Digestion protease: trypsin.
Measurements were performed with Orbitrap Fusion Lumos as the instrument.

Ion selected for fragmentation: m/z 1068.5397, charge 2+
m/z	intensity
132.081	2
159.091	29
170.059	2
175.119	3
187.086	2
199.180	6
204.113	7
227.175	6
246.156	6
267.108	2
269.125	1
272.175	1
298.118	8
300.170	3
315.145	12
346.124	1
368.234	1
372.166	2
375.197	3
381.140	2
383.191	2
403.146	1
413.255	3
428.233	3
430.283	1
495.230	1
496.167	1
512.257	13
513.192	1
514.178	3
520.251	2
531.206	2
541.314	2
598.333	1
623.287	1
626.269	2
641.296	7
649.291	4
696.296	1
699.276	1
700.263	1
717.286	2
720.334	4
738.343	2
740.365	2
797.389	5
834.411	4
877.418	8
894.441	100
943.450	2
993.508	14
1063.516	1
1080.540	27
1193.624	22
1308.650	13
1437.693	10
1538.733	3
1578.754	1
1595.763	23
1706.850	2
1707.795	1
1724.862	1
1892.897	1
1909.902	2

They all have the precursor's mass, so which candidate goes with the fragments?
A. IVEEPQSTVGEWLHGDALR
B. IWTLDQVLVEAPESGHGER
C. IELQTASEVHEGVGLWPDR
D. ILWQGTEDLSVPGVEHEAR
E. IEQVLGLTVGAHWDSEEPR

D, which is ILWQGTEDLSVPGVEHEAR.

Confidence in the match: 99%
Ion assignments: {"159.09": "Imm-W", "175.12": "y1", "199.18": "a2", "227.18": "b2", "246.16": "y2", "267.11": "EH internal", "272.18": "LW-CO internal", "300.17": "LW internal", "315.15": "WQ internal", "346.12": "TED internal", "372.17": "WQG internal", "375.20": "y3", "383.19": "PGVE internal", "403.15": "GTED internal", "413.26": "b3", "495.23": "y4-NH3", "512.26": "y4", "520.25": "PGVEH internal", "541.31": "b4", "598.33": "b5", "623.29": "y5-H2O", "641.30": "y5", "649.29": "PGVEHE internal", "740.37": "y6", "797.39": "y7", "877.42": "y8-NH3", "894.44": "y8", "943.45": "b8", "993.51": "y9", "1063.52": "y10-NH3", "1080.54": "y10", "1193.62": "y11", "1308.65": "y12", "1437.69": "y13", "1538.73": "y14", "1595.76": "y15", "1909.90": "y17"}